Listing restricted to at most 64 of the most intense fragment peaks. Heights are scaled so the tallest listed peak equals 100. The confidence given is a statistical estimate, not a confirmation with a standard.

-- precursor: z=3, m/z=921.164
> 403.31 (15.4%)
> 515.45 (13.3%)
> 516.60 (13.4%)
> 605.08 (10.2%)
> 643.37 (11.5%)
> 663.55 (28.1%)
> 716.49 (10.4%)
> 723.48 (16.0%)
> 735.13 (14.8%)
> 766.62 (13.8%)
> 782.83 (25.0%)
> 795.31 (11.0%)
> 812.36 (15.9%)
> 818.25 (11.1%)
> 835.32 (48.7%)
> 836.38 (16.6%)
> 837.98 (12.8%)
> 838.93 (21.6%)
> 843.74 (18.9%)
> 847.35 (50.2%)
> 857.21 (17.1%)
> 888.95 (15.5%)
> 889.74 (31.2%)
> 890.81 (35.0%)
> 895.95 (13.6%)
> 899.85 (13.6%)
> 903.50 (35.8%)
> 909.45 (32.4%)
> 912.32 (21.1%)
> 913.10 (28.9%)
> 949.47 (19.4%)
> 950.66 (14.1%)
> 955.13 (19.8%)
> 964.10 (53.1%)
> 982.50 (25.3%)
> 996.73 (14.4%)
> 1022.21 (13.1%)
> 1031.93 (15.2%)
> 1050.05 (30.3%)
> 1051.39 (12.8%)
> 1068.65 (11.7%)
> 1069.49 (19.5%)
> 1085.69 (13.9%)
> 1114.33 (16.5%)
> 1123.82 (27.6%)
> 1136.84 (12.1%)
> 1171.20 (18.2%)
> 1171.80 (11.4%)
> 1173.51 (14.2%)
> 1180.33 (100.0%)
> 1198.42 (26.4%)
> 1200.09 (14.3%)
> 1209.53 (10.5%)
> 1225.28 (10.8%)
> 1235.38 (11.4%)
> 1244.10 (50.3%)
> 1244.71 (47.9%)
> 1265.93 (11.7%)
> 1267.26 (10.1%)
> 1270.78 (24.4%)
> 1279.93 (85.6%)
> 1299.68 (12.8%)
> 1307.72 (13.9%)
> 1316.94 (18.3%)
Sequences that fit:
#1 ESILKEPDLLAIQIESFN[Deamidated]GFIQAGK	0.95
PTMs: deamidation on N18
Chemical formula: C126H201N29O40
Theoretical neutral mass: 2760.4586 Da
Explained intensity: 52%
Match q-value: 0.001
Measured neutral mass: 2760.470 Da
Residues the ladder does not order: S2-E6, P7-D8, I12-I14, N18-G19, G24-K25
Peak annotations: y4 at 403.31 | y8 at 835.32 | y9 at 982.50 | y10 at 1069.49 | y11 at 1198.42 | y15^2+ at 812.36 | y19^2+ at 1031.93 | y24^2+ at 1316.94 | b8 at 912.32 | b11 at 1209.53 | b15^2+ at 847.35 | b16^2+ at 890.81 | b17^2+ at 964.10 | b19^2+ at 1050.05 | b20^2+ at 1123.82 | b21^2+ at 1180.33 | b22^2+ at 1244.10 | b23^2+ at 1279.93 | y10-18 at 1051.39 | b17-18^2+ at 955.13 | b21-18^2+ at 1171.20 | b23-18^2+ at 1270.78 | y8 isotope at 836.38

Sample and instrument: Organisms in this study: Bathymodiolus thermophilus and Bathymodiolus azoricus. Sample conditions: material: gill tissue. Proteins were cut into peptides with trypsin. Fragment tolerance: 0.5 m/z.